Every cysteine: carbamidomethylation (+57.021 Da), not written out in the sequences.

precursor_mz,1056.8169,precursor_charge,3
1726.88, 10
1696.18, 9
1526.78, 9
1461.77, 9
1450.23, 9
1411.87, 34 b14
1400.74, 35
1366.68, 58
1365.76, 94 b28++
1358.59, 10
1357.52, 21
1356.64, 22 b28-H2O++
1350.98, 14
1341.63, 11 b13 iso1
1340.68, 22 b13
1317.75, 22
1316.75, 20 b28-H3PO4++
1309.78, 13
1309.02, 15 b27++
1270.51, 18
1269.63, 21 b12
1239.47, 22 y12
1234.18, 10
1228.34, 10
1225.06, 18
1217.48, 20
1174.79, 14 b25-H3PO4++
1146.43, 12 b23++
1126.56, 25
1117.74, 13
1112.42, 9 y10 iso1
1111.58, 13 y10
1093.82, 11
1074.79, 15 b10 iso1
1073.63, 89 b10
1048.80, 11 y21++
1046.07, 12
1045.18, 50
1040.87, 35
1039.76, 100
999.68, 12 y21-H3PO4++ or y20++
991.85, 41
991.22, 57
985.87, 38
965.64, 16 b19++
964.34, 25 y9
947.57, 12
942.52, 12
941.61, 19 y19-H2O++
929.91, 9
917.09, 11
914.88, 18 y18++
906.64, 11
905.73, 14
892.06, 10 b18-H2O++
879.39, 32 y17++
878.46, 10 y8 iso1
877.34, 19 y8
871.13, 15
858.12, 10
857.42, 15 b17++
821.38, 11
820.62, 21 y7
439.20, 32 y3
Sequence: ALLS[+79.9663]HTLSGIPVAASNTSEGAM[+15.9949]SGPGNIS[+79.9663]PR
Conf.: 40%
Competing matches: ALLSHTLS[+79.9663]GIPVAASNTSEGAM[+15.9949]SGPGNIS[+79.9663]PR - 30%; ALLSHT[+79.9663]LSGIPVAASNTSEGAM[+15.9949]SGPGNIS[+79.9663]PR - 25%
The fragments leave the site open.

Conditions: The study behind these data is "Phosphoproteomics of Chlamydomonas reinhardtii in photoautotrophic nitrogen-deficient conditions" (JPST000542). Conditions of this sample: organism: Chlamydomonas reinhardtii; material: cells; genotype: tar1-1 mutant; medium: photoautotrophic, nitrogen-deficient, air with 5% CO2. Digestion protease: trypsin. MS/MS acquired on LTQ Orbitrap. Low-resolution MS/MS; allow 0.5 m/z on fragment masses.